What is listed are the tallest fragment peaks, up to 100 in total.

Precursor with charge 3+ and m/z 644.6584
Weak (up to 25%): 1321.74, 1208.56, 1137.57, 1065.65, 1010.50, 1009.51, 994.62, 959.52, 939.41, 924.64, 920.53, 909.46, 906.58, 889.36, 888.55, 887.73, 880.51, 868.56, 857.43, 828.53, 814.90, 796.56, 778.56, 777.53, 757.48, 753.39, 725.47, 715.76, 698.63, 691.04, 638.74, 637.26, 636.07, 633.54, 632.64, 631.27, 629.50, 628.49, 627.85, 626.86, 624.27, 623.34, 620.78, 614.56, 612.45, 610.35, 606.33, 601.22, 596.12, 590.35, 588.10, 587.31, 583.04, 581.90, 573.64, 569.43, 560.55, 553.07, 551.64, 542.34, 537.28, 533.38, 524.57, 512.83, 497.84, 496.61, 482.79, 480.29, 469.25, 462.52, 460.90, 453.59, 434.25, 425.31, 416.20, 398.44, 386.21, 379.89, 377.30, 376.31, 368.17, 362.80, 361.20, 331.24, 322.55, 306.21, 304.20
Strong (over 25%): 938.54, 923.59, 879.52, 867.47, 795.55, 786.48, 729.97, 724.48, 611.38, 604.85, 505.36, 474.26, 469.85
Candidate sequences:
  (tmt)-FC(cam)SENAAQALHLGER	99%
Calculated mass: 1930.9522 Da
Explained intensity: 74%
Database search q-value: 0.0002
Source protein: E3 ubiquitin-protein ligase TRIM8 (TRIM8, Q9BZR9)
Protein positions: 261-275
Protein's organism: Homo sapiens
Order not fixed by the main ion series: F1-C2
Peak annotations:
304.20  y2+
306.21  y5++
361.20  y3+
398.44  y7++
434.25  b5++
469.85  b6++
474.26  y4+
497.84  y9++
505.36  b7++
533.38  y10++
537.28  b2+
560.55  b8-H2O++
590.35  y11++
596.12  b9-H2O++
604.85  b9++
606.33  b3-H2O+
611.38  y5+
612.45  y5+ isotope
624.27  b3+
638.74  prec-H2O+++
724.48  y6+
725.47  y6+ isotope
729.97  b11++
753.39  b4+
786.48  b12++
795.55  y7+
796.56  y7+ isotope
867.47  b5+
868.56  b5+ isotope
879.52  b14++
923.59  y8+
924.64  y8+ isotope
938.54  b6+
939.41  b6+ isotope
994.62  y9+
1009.51  b7+
1010.50  b7+ isotope
1065.65  y10+
1137.57  b8+
1208.56  b9+
1321.74  b10+

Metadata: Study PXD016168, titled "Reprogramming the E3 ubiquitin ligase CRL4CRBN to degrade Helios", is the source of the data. The sample comes from Homo sapiens. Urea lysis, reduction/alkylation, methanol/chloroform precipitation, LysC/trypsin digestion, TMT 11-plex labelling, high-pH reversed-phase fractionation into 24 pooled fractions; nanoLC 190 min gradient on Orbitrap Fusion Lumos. Sample conditions: run type: fraction series; strain: Jurkat; material: cells; health: T-cell acute lymphoblastic leukemia cell line; time: 4 hours; tmt channels: vehicle (DMSO) x3, ALV1 1 µM, ALV2 1 µM; fraction: 20. Protease for the digest: trypsin. Instrument: Orbitrap Fusion Lumos; fragmentation: CID. Low-resolution MS/MS; allow 0.5 m/z on fragment masses.